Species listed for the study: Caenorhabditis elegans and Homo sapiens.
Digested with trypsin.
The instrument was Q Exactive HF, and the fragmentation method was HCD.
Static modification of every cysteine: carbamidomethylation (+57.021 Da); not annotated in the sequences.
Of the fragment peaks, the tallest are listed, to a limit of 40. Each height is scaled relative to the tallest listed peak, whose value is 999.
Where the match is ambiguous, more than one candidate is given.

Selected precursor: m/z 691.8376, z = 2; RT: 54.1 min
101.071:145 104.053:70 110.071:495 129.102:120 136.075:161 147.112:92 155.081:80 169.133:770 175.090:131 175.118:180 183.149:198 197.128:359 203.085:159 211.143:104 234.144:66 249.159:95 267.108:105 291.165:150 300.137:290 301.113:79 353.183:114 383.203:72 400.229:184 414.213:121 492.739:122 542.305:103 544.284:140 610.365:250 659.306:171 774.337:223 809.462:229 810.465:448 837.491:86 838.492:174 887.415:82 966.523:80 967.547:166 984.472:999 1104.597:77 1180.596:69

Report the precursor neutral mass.
1381.661 Da = 2 × (m/z − 1.00728).

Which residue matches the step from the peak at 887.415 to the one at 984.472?
Delta = 97.057; match: proline (P) (residue mass 97.053).

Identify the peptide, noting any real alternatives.
MAPVPLDDSNRPA
Estimated confidence: 99%

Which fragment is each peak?
  104.053 immonium M
  175.090 a2
  203.085 b2
  300.137 b3
  492.739 y9++
  544.284 y5
  659.306 y6
  774.337 y7
  887.415 y8
  984.472 y9
  1180.596 y11

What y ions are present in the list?
y5, y6, y7, y8, y9 and y11.

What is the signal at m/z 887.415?
The ion at m/z 887.415 is y8, corresponding to the last 8 residues (LDDSNRPA), charge 1+.

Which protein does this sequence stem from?
Bcl-2-associated transcription factor 1 (BCLAF1, Q9NYF8, Homo sapiens), residues 551 to 563.